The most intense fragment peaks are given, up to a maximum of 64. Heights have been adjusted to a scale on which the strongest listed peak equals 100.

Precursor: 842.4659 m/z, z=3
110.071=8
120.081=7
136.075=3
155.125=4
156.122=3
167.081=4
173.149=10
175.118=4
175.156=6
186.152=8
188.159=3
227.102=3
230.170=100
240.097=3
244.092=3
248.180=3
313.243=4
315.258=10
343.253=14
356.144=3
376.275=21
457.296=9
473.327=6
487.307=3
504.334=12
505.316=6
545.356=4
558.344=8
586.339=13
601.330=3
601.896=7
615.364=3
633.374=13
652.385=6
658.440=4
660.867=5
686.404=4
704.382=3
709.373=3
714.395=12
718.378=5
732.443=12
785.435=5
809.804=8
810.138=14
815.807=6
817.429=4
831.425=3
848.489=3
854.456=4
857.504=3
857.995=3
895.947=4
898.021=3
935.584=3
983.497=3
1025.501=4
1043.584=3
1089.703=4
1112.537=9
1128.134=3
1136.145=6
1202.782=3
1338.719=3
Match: (tmt)-LNEQAS(ph)EEILK(tmt)VEQK(tmt) (confident, 99%)
Mods: a TMT 6/10/11-plex tag on the N-terminus, phosphorylation on S6, a TMT 6/10/11-plex tag on K11 and a TMT 6/10/11-plex tag on K15; Cleavages seen: 12 of 14; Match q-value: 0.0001; Taxon: Homo sapiens; Neutral mass: 2524.376 Da; Order not shown by the fragments: S6-E8
Assignments: 230.170 cleaved tag; 376.275 y1; 810.138 precursor-H3PO4+++ isotope; 343.253 b1; 633.374 y3; 586.339 b3; 504.334 y2; 714.395 b4; 732.443 y4; 315.258 a1; 457.296 b2; 1112.537 b8-H3PO4; 809.804 precursor-H3PO4+++; 558.344 a3; 601.896 y6++; 785.435 b5; 1089.703 y5; 686.404 a4; 854.456 b6-H3PO4; 545.356 y5++; 658.440 y7++; 983.497 b7-H3PO4; 848.489 b11-H3PO4++; 487.307 y2-NH3; 1202.782 y6; 857.504 y11-H3PO4++; 244.092 internal NE; 898.021 b12-H3PO4++; 615.364 y3-H2O; 1338.719 b10-H3PO4

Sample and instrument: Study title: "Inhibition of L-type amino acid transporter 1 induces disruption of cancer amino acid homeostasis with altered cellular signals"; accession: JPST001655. Sample: Homo sapiens. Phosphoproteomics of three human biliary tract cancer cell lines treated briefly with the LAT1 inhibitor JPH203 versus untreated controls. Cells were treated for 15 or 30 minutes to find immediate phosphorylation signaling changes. Tryptic phosphopeptides enriched by Fe(III)-IMAC, TMT 10-plex labeled, mixed, high pH C18 fractionated; nano LC-MS/MS on Q Exactive, MS2-based TMT quantitation. Conditions of this sample: material: biliary tract cancer cells; strain: KKU-100; time: 15 min; extract: Fe(III)-IMAC phosphopeptide enrichment. Enzyme: trypsin. Source instrument: Q Exactive.